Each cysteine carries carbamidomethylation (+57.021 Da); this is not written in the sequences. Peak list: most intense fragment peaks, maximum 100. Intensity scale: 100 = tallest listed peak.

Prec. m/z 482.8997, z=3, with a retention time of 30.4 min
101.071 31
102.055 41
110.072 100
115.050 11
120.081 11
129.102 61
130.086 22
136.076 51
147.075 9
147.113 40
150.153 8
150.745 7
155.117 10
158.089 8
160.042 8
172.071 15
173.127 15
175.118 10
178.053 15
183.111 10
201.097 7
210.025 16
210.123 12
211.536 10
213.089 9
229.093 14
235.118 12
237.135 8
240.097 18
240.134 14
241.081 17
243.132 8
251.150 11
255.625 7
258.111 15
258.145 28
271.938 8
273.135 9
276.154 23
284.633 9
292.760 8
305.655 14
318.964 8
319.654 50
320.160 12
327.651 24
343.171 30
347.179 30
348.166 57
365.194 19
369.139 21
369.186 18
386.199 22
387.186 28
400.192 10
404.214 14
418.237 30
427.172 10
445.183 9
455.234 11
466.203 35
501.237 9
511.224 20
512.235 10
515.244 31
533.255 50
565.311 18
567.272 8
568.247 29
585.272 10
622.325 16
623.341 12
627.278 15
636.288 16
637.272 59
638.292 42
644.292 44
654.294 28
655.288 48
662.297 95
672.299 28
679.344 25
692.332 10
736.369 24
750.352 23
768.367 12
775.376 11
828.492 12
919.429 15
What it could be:
1. QVHYGSLEEQEK	99%
PTMs: none
Precursor mass error: -1.0 ppm
Backbone bonds with an ion: 9 of 11
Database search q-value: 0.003
Order taken from the database: Q1-H3
Peak annotations: {"101.071": "a1", "102.055": "E immonium", "110.072": "H immonium", "129.102": "y1-H2O", "130.086": "y1-NH3", "136.076": "Y immonium", "147.113": "y1", "210.123": "b2-H2O", "237.135": "internal VH", "243.132": "internal LE", "255.625": "b4-H2O 2+", "258.145": "y2-H2O", "276.154": "y2", "284.633": "b5-NH3 2+", "327.651": "b6-H2O 2+", "347.179": "b3-H2O", "348.166": "b3-NH3", "365.194": "b3", "386.199": "y3-H2O", "387.186": "y3-NH3", "404.214": "y3", "445.183": "internal HYGS", "511.224": "b4-NH3", "515.244": "y4-H2O", "533.255": "y4", "567.272": "b5-H2O", "568.247": "b5-NH3", "585.272": "b5", "644.292": "y5-H2O", "654.294": "b6-H2O", "655.288": "b6-NH3", "662.297": "y5", "672.299": "b6", "768.367": "b7-NH3", "775.376": "y6", "919.429": "y8"}

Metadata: Proteins were cut into peptides with trypsin. How were the spectra acquired? On Q Exactive, using HCD.